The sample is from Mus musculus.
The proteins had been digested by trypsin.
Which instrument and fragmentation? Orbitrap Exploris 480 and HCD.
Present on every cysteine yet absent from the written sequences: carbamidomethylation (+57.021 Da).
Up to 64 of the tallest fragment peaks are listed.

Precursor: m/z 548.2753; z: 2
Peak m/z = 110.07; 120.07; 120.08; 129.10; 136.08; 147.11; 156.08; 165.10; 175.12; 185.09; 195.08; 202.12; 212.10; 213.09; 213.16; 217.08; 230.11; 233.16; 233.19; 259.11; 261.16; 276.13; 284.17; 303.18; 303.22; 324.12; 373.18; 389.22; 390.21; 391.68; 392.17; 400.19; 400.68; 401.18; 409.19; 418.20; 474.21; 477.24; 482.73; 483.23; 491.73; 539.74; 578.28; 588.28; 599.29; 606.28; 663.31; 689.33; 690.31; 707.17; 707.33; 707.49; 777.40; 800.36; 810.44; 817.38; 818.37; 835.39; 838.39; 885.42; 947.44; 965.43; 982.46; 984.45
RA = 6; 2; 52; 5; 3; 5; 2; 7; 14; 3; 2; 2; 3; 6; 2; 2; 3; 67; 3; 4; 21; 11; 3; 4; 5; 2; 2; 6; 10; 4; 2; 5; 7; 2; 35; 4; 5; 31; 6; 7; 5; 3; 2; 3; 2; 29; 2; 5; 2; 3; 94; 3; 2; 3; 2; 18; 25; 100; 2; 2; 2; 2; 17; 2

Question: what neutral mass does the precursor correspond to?
In daltons, 1094.536, from (m/z − 1.00728) × 2.

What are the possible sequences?
LFQTESSQR
How sure: 99%

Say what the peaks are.
120.08 → immonium F
175.12 → y1
202.12 → int. QT-CO
212.10 → int. QT-H2O
217.08 → int. ES
230.11 → int. QT
233.16 → a2
261.16 → b2
276.13 → int. FQ
303.18 → y2
373.18 → y3-NH3
389.22 → b3
390.21 → y3
409.19 → y7-H2O²⁺
418.20 → y7²⁺
477.24 → y4
482.73 → y8-H2O²⁺
483.23 → y8-H2O²⁺ M+1
491.73 → y8²⁺
588.28 → y5-H2O
606.28 → y5
690.31 → y6-NH3
707.33 → y6
817.38 → y7-H2O
818.37 → y7-NH3
835.39 → y7
965.43 → y8-NH3
982.46 → y8

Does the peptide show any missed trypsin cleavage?
None were missed.

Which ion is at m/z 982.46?
The peak at m/z 982.46 comes from y8, that is, the last 8 residues (FQTESSQR), charge 1+.